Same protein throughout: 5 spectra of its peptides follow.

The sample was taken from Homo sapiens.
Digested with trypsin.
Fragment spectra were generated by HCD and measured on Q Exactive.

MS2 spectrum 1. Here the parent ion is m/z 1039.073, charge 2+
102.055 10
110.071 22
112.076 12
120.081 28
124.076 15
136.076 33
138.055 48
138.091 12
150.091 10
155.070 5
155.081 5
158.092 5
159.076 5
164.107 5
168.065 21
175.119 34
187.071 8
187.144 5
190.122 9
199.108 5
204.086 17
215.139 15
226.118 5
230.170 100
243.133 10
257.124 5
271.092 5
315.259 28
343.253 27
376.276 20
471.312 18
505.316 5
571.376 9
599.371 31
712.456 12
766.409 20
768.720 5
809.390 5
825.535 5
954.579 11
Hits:
- (tmt)-IQQIIEIEDTFETLR (confidence 99%)
Labelled peaks: imm(E) = 102.055, imm(F) = 120.081, y1-NH3 = 158.092, y1 = 175.119, cleaved tag = 230.170, a1 = 315.259, b1 = 343.253, b2 = 471.312, a3 = 571.376, b3 = 599.371, b4 = 712.456, y6 = 766.409, b5 = 825.535, b6 = 954.579

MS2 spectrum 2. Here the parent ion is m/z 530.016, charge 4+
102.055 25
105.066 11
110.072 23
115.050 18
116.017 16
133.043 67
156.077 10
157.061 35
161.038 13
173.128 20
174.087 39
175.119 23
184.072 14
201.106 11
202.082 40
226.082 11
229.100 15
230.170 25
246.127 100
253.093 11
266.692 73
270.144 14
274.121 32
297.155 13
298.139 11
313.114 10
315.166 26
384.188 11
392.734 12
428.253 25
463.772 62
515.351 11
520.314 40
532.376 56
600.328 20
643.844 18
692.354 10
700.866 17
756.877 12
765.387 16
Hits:
- NSLC(cam)IENSC(cam)IAAHDK(tmt)R (confidence 99%)
Labelled peaks: imm(E) = 102.055, imm(H) = 110.072, imm(C(cam)) = 133.043, a2 = 174.087, y1 = 175.119, b2-H2O = 184.072, b2 = 202.082, cleaved tag = 230.170, int. LC(cam)-CO = 246.127, int. HD = 253.093, y2 2+ = 266.692, int. LC(cam) = 274.121, b3-H2O = 297.155, b3-NH3 = 298.139, b3 = 315.166, y4 2+ = 392.734, y5 2+ = 428.253, y6 2+ = 463.772, y2-NH3 = 515.351, y7 2+ = 520.314, y2 = 532.376, y8 2+ = 600.328, y9 2+ = 643.844, y10-NH3 2+ = 692.354, y10 2+ = 700.866, y11-NH3 2+ = 756.877, y11 2+ = 765.387

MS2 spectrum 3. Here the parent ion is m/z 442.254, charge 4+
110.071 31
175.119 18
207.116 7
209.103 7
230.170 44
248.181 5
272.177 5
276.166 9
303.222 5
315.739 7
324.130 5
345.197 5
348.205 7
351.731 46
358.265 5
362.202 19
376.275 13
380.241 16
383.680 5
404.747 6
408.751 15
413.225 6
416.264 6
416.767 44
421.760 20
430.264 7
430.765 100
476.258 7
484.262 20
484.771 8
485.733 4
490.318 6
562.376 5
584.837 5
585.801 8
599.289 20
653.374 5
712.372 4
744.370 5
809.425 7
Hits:
- (tmt)-K(tmt)DGTPPIDAHTR (confidence 99%)
Labelled peaks: imm(H) = 110.071, y1 = 175.119, y3 2+ = 207.116, int. AH = 209.103, cleaved tag = 230.170, y2 = 276.166, int. DAH = 324.130, b2 2+ = 351.731, b3 2+ = 380.241, y3 = 413.225, b4-H2O 2+ = 421.760, b4 2+ = 430.765, y4 = 484.262, y5 = 599.289, y6 = 712.372, y7 = 809.425

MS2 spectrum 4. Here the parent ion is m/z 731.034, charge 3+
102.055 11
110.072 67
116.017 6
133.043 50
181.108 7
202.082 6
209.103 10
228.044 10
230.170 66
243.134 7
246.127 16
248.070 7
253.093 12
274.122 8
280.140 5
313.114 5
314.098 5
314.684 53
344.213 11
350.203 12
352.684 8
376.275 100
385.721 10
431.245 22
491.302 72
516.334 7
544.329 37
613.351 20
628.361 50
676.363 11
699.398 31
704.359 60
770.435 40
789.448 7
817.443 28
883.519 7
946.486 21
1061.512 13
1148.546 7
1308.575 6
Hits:
- (tmt)-NSLC(cam)IEN(deam)SC(cam)IAAHDK(tmt) (confidence 99%)
Labelled peaks: imm(E) = 102.055, imm(H) = 110.072, imm(C(cam)) = 133.043, int. AH-CO = 181.108, int. AH = 209.103, cleaved tag = 230.170, int. IE = 243.134, int. LC(cam)-CO = 246.127, int. SC(cam) = 248.070, int. HD = 253.093, int. LC(cam) = 274.122, int. AAH = 280.140, y3 2+ = 314.684, b1 = 344.213, y4 2+ = 350.203, y1 = 376.275, y5 2+ = 385.721, b2 = 431.245, y2 = 491.302, a3 = 516.334, b3 = 544.329, y3 = 628.361, a4 = 676.363, y4 = 699.398, b4 = 704.359, y5 = 770.435, a5 = 789.448, b5 = 817.443, y6 = 883.519, b6 = 946.486, b7 = 1061.512, b8 = 1148.546, b9 = 1308.575

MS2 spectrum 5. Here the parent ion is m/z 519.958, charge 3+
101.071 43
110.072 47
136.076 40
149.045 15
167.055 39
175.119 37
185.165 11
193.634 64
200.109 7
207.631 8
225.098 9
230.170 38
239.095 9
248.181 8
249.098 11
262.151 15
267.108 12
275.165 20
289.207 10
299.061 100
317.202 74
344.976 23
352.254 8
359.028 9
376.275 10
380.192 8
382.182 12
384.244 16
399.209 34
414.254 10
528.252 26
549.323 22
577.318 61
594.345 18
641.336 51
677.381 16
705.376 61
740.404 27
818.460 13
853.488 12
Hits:
- (tmt)-SPYQLVLQ(deam)HSR (confidence 99%)
Labelled peaks: imm(Q) = 101.071, imm(H) = 110.072, imm(Y) = 136.076, y1 = 175.119, y3 2+ = 200.109, int. HS = 225.098, cleaved tag = 230.170, y2 = 262.151, int. Q(deam)H = 267.108, a1 = 289.207, b1 = 317.202, int. LQ(deam)H = 380.192, y3-NH3 = 382.182, y3 = 399.209, b2 = 414.254, y4 = 528.252, a3 = 549.323, b3 = 577.318, y5 = 641.336, a4 = 677.381, b4 = 705.376, y6 = 740.404, b5 = 818.460, y7 = 853.488

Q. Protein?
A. Transforming growth factor-beta-induced protein ig-h3 (TGFBI, Q15582).

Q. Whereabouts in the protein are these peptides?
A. SPYQLVLQHSR (28-38), IQQIIEIEDTFETLR (243-257), KDGTPPIDAHTR (421-432), NSLCIENSCIAAHDK (470-484), NSLCIENSCIAAHDKR (470-485).

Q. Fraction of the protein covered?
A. Residues covered: 54; residues in the protein: 683; coverage: 8%.